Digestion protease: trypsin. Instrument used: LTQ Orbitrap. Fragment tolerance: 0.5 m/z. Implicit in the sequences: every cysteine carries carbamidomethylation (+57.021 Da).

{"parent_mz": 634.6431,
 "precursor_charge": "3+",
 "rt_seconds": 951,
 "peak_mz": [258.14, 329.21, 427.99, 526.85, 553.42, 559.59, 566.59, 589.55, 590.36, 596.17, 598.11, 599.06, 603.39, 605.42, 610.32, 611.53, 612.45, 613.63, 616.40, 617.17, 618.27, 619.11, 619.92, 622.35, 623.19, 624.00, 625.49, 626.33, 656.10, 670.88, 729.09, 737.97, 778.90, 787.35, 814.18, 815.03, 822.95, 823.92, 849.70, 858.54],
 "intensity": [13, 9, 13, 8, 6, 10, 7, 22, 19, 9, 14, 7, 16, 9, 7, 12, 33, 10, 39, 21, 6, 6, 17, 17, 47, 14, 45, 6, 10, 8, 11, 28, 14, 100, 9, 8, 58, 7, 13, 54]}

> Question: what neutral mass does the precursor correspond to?
1900.907 Da, i.e. (m/z − 1.00728) × 3.

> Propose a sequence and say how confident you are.
1. DAAAVK(+6)PTENNEEESASK(+6) 99%

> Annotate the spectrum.
258.14 -> b3, 427.99 -> b5, 559.59 -> b11++, 622.35 -> y11++, 656.10 -> y6, 670.88 -> y12++, 737.97 -> y13++, 787.35 -> y14++, 822.95 -> y15++, 858.54 -> y16++